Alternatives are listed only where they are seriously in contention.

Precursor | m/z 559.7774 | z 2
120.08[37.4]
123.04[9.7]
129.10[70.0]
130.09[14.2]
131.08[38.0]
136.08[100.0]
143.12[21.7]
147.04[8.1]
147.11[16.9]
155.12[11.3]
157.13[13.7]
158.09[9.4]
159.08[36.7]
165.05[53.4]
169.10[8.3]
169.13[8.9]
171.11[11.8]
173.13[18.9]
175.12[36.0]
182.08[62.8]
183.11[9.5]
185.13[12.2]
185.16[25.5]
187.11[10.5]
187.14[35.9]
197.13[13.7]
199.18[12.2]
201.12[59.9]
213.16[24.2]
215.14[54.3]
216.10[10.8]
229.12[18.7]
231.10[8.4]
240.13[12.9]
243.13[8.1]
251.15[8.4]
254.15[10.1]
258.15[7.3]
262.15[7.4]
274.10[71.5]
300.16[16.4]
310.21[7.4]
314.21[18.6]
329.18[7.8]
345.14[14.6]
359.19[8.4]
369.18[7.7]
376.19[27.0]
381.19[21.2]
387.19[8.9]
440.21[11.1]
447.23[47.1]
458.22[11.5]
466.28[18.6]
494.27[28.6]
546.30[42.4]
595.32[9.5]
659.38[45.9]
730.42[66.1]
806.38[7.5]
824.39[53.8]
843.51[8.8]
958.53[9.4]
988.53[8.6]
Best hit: VGSHITGGDIY
Estimated confidence: 99%
Modified residues: none
Molecular formula: C49H75N13O17
Calculated mass: 1117.5404 Da
Mass error: -0.1 ppm
From protein: V-type proton ATPase catalytic subunit A (Atp6v1a, P50516)
Protein positions: 143-153
Species: Mus musculus
Order not shown by the fragments: V1-H4, G7-D9
Fragment ions:
* 129.10 = a2
* 136.08 = imm. Y
* 182.08 = y1
* 216.10 = internal TGG
* 329.18 = internal ITGG
* 381.19 = b4
* 466.28 = a5
* 494.27 = b5
* 595.32 = b6
* 806.38 = b9-18
* 824.39 = b9

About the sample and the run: The analysed material came from Mus musculus. The study examines how loss of complex I subunit NDUFS4, in a mouse model of Leigh syndrome, affects complex I structure, assembly and function. This dataset gives label-free relative quantification of proteins in kidney mitochondrial membranes from wild-type and ndufs4 knockout littermates, with repeated injections of one sample per genotype. The sample: material: kidney mitochondrial membranes; genotype: Ndufs4 knockout (-/-); health: Leigh syndrome model; time: age 4-5 weeks. Proteolytic enzyme: trypsin. Spectra from Q Exactive HF, fragmentation method HCD.